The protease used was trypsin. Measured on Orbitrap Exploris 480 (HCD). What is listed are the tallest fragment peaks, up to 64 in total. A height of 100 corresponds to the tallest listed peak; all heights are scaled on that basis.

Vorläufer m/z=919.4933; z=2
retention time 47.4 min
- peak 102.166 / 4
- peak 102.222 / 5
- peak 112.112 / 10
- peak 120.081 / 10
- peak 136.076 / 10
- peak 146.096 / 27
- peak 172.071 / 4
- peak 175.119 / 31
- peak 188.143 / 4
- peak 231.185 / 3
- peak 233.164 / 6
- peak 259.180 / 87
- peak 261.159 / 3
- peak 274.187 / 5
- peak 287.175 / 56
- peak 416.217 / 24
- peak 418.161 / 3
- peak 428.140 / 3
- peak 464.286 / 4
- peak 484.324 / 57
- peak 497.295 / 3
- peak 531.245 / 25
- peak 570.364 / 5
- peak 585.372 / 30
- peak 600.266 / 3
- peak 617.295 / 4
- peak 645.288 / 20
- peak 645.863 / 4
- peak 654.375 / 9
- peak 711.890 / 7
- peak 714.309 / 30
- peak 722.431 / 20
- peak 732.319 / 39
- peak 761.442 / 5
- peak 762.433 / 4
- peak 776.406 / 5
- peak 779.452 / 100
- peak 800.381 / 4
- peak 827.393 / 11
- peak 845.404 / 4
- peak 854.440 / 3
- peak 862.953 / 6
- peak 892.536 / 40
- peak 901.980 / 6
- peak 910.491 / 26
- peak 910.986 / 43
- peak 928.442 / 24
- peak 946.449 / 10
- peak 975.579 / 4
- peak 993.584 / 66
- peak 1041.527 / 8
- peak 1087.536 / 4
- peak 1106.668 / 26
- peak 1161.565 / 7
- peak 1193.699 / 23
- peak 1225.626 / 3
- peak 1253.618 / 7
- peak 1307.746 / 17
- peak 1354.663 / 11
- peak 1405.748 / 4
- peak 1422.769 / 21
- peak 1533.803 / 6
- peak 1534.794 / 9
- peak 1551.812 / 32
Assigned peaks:
- 175.119: y1
- 274.187: y2
- 484.324: y4
- 585.372: y5
- 722.431: y6
- 779.452: y7
- 892.536: y8
- 993.584: y9
- 497.295: y9²⁺
- 1106.668: y10
- 1193.699: y11
- 1307.746: y12
- 654.375: y12²⁺
- 1422.769: y13
- 711.890: y13²⁺
- 1551.812: y14
- 776.406: y14²⁺
- 287.175: b2
- 416.217: b3
- 531.245: b4
- 645.288: b5
- 732.319: b6
- 845.404: b7
- 946.449: b8
- 1253.618: b11
- 1354.663: b12
- 761.442: y7-H2O
- 762.433: y7-NH3
- 975.579: y9-H2O
- 645.863: y12-NH3²⁺
- 1405.748: y13-NH3
- 1533.803: y14-H2O
- 1534.794: y14-NH3
- 714.309: b6-H2O
- 827.393: b7-H2O
- 928.442: b8-H2O
- 1041.527: b9-H2O
- 112.112: a1
- 259.180: a2
- 617.295: a5
- 1225.626: a11
- 910.491: prec-H2O²⁺
- 910.986: prec-NH3²⁺
- 120.081: F immonium
Likeliest peptide: [+26.0157]-IFEDNSLTIGHTPLVR (weak, 45%)